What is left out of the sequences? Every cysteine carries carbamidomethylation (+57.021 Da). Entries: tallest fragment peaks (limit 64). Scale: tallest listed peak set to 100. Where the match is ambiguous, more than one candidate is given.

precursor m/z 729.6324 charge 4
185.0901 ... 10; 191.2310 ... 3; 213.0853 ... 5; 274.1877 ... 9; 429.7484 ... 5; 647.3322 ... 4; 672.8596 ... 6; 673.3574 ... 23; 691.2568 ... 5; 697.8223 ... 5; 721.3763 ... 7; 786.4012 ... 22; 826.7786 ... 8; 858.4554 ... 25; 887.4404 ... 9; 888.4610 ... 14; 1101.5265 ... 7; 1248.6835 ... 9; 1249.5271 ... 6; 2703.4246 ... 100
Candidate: DPPEGDVIRPSNVEPIDVKPTVTADVR
Assignment confidence: low
Peak annotations:
185.0901 ... 10 = a2; 191.2310 ... 3 = none; 213.0853 ... 5 = b2; 274.1877 ... 9 = y2; 429.7484 ... 5 = none; 647.3322 ... 4 = none; 672.8596 ... 6 = none; 673.3574 ... 23 = none; 691.2568 ... 5 = none; 697.8223 ... 5 = none; 721.3763 ... 7 = none; 786.4012 ... 22 = none; 826.7786 ... 8 = none; 858.4554 ... 25 = y8; 887.4404 ... 9 = none; 888.4610 ... 14 = none; 1101.5265 ... 7 = none; 1248.6835 ... 9 = none; 1249.5271 ... 6 = none; 2703.4246 ... 100 = y25

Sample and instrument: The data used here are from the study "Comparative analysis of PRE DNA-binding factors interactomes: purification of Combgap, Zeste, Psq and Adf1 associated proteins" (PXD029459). The specimen is from Drosophila melanogaster. Affinity purification coupled to mass spectrometry was used to identify proteins associated with four Polycomb Response Element DNA-binding factors (Combgap, Psq, Zeste and Adf1) in Drosophila. Nuclear extracts from S2 cells were immunoprecipitated with polyclonal antibodies against each factor or with non-immune rabbit IgG as a control, each in triplicate. Sample conditions: strain: S2 cells; material: nuclear extract; extract: immunoprecipitation eluate. The protein sample was treated with trypsin for digestion. Instrument for these spectra: Orbitrap Fusion Lumos.